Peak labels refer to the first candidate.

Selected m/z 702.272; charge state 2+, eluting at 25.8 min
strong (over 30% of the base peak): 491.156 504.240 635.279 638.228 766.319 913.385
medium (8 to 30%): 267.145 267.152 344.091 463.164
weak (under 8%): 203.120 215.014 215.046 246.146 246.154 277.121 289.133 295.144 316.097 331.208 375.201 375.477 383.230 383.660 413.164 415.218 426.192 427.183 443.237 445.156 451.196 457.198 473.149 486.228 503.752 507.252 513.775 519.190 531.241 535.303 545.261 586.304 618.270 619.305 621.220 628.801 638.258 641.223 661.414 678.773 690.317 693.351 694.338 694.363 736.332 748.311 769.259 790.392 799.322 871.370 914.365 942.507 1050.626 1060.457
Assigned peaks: b2 (215.046); y2 (246.154); internal FF (295.144); a3 (316.097); b3 (344.091); y3 (375.201); y6(2+) (383.660); y7(2+) (457.198); a4 (463.164); b4-18 (473.149); y4-18 (486.228); b4 (491.156); y4 (504.240); y5 (635.279); b5 (638.228); y6-18 (748.311); y6 (766.319); b6 (769.259); y7 (913.385); y8 (1060.457)
Peptide call: C[+39.9949]AEFFMMEEAR 75%; alternatively anything else 25%
Neutral mass: 1402.529 Da

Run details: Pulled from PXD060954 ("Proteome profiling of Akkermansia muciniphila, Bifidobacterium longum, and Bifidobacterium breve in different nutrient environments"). Derived from Akkermansia muciniphila ATCC BAA-835. enzyme=trypsin. Spectra were acquired on timsTOF Pro.